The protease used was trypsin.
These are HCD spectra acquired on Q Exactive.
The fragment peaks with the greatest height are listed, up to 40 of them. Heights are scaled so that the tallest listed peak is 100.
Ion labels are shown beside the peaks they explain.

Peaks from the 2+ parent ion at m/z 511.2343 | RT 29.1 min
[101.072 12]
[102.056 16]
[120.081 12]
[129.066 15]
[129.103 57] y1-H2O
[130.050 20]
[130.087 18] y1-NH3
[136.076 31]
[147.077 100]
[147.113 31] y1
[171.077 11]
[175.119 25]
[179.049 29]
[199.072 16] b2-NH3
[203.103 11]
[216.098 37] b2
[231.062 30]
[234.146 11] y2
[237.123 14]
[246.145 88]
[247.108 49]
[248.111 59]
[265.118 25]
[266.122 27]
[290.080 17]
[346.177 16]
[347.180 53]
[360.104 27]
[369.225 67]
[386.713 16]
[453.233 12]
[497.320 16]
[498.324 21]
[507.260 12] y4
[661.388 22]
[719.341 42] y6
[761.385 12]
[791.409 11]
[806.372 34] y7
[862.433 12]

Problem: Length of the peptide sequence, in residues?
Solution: It has 9 residues.

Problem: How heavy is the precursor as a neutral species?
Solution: Mass (neutral) 1020.454 Da, computed as (m/z − 1.00728) × 2.

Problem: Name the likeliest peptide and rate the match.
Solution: TNSPDC(+57.02)LSK
ID confidence: firm
Alternative assignments: -

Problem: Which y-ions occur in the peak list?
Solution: y1, y2, y4, y6 and y7.

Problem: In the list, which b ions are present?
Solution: b2.

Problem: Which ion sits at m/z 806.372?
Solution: The peak at m/z 806.372 is the ion y7, which here means the last 7 residues (SPDCLSK), charge 1+.